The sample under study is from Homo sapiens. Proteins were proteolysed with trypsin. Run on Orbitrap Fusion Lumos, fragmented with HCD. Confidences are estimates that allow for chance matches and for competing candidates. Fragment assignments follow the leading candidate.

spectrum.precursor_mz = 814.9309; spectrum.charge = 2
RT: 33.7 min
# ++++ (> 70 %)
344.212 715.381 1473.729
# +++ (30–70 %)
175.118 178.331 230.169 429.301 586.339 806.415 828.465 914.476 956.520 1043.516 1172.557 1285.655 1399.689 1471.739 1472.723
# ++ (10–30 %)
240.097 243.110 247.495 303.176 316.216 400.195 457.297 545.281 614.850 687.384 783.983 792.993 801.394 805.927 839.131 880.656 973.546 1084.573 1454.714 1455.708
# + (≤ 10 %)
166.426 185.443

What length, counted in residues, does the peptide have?
It contains 11 residues.

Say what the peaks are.
175.118 [y1 +R], 303.176 [y2 +Q], 545.281 [y4 +QN], 801.394 [y6 +QQ], 914.476 [y7 +L], 1043.516 [y8 +E], 1172.557 [y9 +E], 1285.655 [y10 +I], 344.212 [b1 +[TMT6plex]-N], 457.297 [b2 +I], 586.339 [b3 +E], 715.381 [b4 +E], 828.465 [b5 +L], 956.520 [b6 +Q], 1084.573 [b7 +Q], 400.195 [y3-NH3], 316.216 [a1], 429.301 [a2], 687.384 [a4], 805.927 [precursor-H2O++], 806.415 [precursor-NH3++], 243.110 [QN internal], 230.169 [tag ion]

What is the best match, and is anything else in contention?
- [TMT6plex]-NIEELQQQNQR, secure, 99%

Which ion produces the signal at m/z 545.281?
That's y4 at m/z 545.281, in other words the last 4 residues (QNQR), charge 1+.

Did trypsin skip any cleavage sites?
No site was missed.

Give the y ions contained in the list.
y1, y2, y4, y6, y7, y8, y9 and y10.

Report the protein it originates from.
Nucleoprotein TPR (TPR, P12270), residues 542 to 552.